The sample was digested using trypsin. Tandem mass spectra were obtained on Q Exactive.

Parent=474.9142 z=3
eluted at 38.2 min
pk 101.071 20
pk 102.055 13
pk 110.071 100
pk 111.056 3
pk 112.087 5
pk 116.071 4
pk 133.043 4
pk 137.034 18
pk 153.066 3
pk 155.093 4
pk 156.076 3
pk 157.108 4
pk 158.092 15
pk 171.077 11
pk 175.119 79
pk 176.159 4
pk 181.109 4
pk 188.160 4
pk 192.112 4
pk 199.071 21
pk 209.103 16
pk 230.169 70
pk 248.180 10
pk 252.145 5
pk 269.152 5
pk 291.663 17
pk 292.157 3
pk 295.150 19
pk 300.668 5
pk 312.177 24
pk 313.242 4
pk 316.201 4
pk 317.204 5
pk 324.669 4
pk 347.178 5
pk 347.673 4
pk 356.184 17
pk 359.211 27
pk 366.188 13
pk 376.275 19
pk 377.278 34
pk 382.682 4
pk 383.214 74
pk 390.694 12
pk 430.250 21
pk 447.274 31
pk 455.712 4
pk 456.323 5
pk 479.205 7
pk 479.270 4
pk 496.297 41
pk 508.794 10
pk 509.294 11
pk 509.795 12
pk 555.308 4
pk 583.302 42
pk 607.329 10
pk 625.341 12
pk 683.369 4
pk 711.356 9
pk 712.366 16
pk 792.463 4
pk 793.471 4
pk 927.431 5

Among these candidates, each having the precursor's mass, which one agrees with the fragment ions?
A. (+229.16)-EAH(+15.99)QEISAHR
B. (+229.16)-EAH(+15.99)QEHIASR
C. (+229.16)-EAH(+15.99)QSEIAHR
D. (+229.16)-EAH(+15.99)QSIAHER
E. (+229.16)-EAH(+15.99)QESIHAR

Option C, (+229.16)-EAH(+15.99)QSEIAHR. Matching the b and y ions to the spectrum gives 11 for A, 8 for B, 14 for C, 9 for D and 12 for E.

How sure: 90%
Marked peaks: imm(Q) 101.071; imm(E) 102.055; imm(H) 110.071; imm(R-NH3) 112.087; y(1)-H2O 157.108; y(1)-NH3 158.092; y(1) 175.119; int. AH-CO 181.109; y(3)²⁺ 192.112; int. AH 209.103; cleaved tag 230.169; b(3)²⁺ 292.157; y(2)-NH3 295.150; y(2) 312.177; b(4)-H2O²⁺ 347.178; b(4)-NH3²⁺ 347.673; b(4)²⁺ 356.184; b(1) 359.211; y(3)-NH3 366.188; y(3) 383.214; b(5)-H2O²⁺ 390.694; b(2) 430.250; b(6)-NH3²⁺ 455.712; y(4)-NH3 479.270; y(4) 496.297; a(3) 555.308; b(3) 583.302; y(5)-H2O 607.329; y(5) 625.341; a(4) 683.369; b(4) 711.356; y(6) 712.366; b(6) 927.431